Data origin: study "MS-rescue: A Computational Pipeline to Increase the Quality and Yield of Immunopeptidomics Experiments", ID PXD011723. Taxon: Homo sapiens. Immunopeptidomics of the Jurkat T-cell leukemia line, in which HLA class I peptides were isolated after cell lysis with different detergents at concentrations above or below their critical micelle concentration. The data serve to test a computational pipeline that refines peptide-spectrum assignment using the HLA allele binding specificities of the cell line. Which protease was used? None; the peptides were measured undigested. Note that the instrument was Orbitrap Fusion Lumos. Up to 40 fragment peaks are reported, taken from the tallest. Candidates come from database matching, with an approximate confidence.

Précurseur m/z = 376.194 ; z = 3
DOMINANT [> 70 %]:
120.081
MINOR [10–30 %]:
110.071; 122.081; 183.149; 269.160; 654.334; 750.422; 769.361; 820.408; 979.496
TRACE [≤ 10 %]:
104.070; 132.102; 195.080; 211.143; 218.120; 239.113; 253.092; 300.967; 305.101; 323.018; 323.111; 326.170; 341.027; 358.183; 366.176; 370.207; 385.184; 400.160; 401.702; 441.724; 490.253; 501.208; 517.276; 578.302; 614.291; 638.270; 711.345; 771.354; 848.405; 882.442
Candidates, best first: {"FPIDHFTHI": "very strong, 99%"}
Modifications: none
Molecular formula: C55H75N13O13
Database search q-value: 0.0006
Protein match: Helicase MOV-10 (MOV10, Q9HCE1)
Taxon: Homo sapiens
Marked peaks: imm(H) = 110.071 | imm(F) = 120.081 | y1 = 132.102 | int PI-CO = 183.149 | int PI = 211.143 | int TH = 239.113 | int DH = 253.092 | y2 = 269.160 | int PID = 326.170 | int IDH = 366.176 | y3 = 370.207 | y6(2+) = 385.184 | int DHF = 400.160 | y7(2+) = 441.724 | y8(2+) = 490.253 | int DHFT = 501.208 | y4 = 517.276 | y5 = 654.334 | int PIDHFT = 711.345 | y6 = 769.361 | y7 = 882.442 | y8 = 979.496